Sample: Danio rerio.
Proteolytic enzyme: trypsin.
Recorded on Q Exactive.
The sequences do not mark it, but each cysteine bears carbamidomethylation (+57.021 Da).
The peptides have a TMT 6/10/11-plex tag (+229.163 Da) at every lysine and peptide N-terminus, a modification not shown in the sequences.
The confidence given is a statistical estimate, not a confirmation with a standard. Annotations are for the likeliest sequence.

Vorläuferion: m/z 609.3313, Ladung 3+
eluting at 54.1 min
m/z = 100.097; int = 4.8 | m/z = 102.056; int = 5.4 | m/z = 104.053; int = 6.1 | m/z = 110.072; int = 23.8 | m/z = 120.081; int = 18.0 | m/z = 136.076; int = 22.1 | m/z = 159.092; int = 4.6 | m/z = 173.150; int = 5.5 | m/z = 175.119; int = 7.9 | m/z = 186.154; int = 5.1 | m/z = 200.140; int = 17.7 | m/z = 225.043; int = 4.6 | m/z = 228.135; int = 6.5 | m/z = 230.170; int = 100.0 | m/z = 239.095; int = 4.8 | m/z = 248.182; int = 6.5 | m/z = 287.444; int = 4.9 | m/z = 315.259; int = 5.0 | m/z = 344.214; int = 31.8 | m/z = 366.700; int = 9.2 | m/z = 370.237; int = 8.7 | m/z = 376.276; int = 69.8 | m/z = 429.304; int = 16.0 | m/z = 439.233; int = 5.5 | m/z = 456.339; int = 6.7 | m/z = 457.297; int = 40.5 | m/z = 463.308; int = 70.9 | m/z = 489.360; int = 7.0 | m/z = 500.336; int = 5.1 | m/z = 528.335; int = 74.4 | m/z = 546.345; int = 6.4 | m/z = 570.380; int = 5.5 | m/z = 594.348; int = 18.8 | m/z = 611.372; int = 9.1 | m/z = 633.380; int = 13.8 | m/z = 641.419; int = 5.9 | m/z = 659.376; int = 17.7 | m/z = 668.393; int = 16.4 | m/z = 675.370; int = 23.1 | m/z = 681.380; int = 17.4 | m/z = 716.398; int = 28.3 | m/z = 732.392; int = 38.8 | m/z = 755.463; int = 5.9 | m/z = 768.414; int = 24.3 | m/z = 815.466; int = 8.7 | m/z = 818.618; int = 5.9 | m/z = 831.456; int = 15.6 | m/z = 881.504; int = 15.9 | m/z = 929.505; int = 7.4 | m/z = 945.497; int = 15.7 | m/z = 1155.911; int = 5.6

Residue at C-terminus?
It is lysine (K).

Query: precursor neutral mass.
The neutral mass is 1824.972 Da, from (m/z − 1.00728) × 3.

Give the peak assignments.
376.276 [y1 +K]; 463.308 [y2 +S]; 594.348 [y3 +M]; 681.380 [y4 +S]; 768.414 [y5 +S]; 881.504 [y6 +L]; 344.214 [b1 +N]; 457.297 [b2 +L]; 528.335 [b3 +A]; 675.370 [b4 +M[+15.9949]]; 732.392 [b5 +G]; 831.456 [b6 +V]; 945.497 [b7 +N]; 611.372 [b4-CH4SO]; 668.393 [b5-CH4SO]; 429.304 [a2]; 500.336 [a3]; 200.140 [internal-NL-CO]; 228.135 [internal-NL]; 104.053 [M immonium]; 230.170 [tag ion]

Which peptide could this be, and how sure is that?
#1 NLAM[+15.9949]GVNLSSMSK (prob. 99%)

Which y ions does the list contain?
y1, y2, y3, y4, y5 and y6.

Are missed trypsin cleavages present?
No.

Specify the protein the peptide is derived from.
Proliferating cell nuclear antigen (pcna, Q9PTP1), residues 65 to 77.